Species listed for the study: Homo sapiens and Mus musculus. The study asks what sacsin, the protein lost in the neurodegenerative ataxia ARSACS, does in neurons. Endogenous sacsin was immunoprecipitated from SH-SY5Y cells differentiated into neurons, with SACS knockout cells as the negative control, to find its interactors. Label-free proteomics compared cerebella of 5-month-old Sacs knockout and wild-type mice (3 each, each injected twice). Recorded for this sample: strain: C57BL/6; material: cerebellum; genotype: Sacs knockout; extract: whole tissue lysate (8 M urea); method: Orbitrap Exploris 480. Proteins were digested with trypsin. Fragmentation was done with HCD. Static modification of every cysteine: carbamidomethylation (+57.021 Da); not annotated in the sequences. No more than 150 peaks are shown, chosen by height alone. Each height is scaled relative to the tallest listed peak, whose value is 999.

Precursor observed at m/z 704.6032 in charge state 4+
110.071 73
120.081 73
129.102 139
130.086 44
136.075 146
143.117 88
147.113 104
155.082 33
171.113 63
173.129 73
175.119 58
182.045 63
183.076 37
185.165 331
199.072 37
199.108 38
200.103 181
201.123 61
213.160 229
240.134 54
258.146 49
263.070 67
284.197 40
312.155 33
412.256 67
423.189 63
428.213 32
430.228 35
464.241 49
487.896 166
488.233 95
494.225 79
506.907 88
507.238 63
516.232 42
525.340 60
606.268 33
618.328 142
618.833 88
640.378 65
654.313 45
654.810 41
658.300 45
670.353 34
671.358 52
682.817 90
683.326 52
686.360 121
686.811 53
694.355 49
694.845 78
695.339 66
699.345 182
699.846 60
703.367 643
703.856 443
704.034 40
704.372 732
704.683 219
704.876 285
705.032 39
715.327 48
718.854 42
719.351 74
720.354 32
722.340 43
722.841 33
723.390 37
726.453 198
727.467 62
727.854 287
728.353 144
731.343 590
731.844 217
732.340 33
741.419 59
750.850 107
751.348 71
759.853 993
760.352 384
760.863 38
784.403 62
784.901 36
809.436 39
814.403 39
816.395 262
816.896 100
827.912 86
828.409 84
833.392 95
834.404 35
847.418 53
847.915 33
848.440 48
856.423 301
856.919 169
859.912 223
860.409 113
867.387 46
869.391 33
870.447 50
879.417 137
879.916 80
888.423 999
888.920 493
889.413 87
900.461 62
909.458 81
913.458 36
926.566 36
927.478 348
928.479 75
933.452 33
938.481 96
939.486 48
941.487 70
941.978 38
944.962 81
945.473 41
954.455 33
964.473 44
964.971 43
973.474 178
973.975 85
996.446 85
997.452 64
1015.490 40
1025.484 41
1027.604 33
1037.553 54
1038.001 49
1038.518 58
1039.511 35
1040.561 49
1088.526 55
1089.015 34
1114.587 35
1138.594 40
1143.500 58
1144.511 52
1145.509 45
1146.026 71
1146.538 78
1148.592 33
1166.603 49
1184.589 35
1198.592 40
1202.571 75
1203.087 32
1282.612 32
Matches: {"LVAQLDTEGIGSLGPGYEDRHIAM(ox)EK": "99%"}
PTMs: oxidation on M24; Elemental formula: C121H195N33O42S; Calculated monoisotopic mass: 2814.3858 Da; Precursor mass error: -0.8 ppm; Explained intensity: 63%; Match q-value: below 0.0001; Protein: Immunoglobulin superfamily member 8 (Igsf8, Q8R366)
Ion assignments: 147.113: y1, 423.189: y3, 494.225: y4, 900.461: y7, 1015.490: y8, 654.313: y10 2+, 682.817: y11 2+, 731.343: y12 2+, 487.896: y12 3+, 759.853: y13 2+, 506.907: y13 3+, 816.395: y14 2+, 859.912: y15 2+, 888.423: y16 2+, 944.962: y17 2+, 973.474: y18 2+, 1038.001: y19 2+, 1088.526: y20 2+, 1146.026: y21 2+, 1202.571: y22 2+, 213.160: b2, 284.197: b3, 412.256: b4, 525.340: b5, 741.419: b7, 870.447: b8, 927.478: b9, 1040.561: b10, 847.418: b24 3+, 129.102: y1-H2O, 130.086: y1-NH3, 258.146: y2-H2O, 430.228: y4-CH4SO, 699.345: y12-CH4SO 2+, 722.340: y12-H2O 2+, 727.854: y13-CH4SO 2+, 750.850: y13-H2O 2+, 827.912: y15-CH4SO 2+, 856.423: y16-CH4SO 2+, 879.417: y16-H2O 2+, 964.473: y18-H2O 2+, 909.458: b9-H2O, 1166.603: b12-H2O, 185.165: a2, 143.117: internal VA-CO, 155.082: internal GP, 171.113: internal VA, 173.129: internal SL-CO, 200.103: internal AQ, 201.123: internal SL, 428.213: internal AQLD, 110.071: immonium H, 136.075: immonium Y, 488.233: y12 3+ 13C, 507.238: y13 3+ 13C, 654.810: y10 2+ 13C, 699.846: y12-CH4SO 2+ 13C, 722.841: y12-H2O 2+ 13C, 728.353: y13-CH4SO 2+ 13C, 731.844: y12 2+ 13C, 732.340: y12 2+ 13C2, 751.348: y13-H2O 2+ 13C, 760.352: y13 2+ 13C, 816.896: y14 2+ 13C, 828.409: y15-CH4SO 2+ 13C, 856.919: y16-CH4SO 2+ 13C, 860.409: y15 2+ 13C, 879.916: y16-H2O 2+ 13C, 888.920: y16 2+ 13C, 928.479: b9 13C, 964.971: y18-H2O 2+ 13C, 973.975: y18 2+ 13C, 1146.538: y21 2+ 13C
Likely also present: RSTCTINYSTSLPLAQGIK/3 at m/z 704.04, with 606.268: b5, 719.351: b6, 726.453: y7, 833.392: b7, 926.566: y9